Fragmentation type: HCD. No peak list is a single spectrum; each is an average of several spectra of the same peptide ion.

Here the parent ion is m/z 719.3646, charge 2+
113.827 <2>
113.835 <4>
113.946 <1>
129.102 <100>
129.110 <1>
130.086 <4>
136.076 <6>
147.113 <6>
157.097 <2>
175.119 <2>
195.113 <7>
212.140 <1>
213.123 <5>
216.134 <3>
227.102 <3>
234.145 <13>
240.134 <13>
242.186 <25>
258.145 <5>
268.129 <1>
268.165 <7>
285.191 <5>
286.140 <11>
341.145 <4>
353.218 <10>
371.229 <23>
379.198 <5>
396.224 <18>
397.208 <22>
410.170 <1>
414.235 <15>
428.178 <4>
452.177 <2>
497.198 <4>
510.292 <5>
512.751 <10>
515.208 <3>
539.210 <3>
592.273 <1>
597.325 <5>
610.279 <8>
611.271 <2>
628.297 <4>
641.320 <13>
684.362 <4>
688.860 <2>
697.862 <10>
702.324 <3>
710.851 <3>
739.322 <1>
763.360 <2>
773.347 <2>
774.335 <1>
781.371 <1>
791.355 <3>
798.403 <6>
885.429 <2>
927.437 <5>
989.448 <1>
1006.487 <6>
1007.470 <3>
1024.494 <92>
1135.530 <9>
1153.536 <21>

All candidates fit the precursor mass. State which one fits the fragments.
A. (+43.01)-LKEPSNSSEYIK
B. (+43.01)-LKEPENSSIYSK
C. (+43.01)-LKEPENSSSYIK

(+43.01)-LKEPENSSIYSK (B). Counting the matched b and y ions gives 9 for A, 15 for B and 13 for C.

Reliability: 98%
Ion assignments: 129.102 a(1); 130.086 y(1)-NH3; 136.076 immonium Y; 147.113 y(1); 157.097 b(1); 216.134 y(2)-H2O; 227.102 int EP; 234.145 y(2); 240.134 int KE-H2O; 258.145 int KE; 268.165 b(2)-NH3; 285.191 b(2); 341.145 int PEN; 379.198 y(3)-H2O; 396.224 b(3)-H2O; 397.208 y(3); 414.235 b(3); 428.178 int PENS; 510.292 y(4); 512.751 y(9)++; 515.208 int PENSS; 597.325 y(5); 628.297 int PENSSI; 641.320 y(11)++; 684.362 y(6); 710.851 precursor-NH3++; 781.371 y(7)-NH3; 798.403 y(7); 927.437 y(8); 1006.487 y(9)-H2O; 1007.470 y(9)-NH3; 1024.494 y(9); 1135.530 y(10)-H2O; 1153.536 y(10)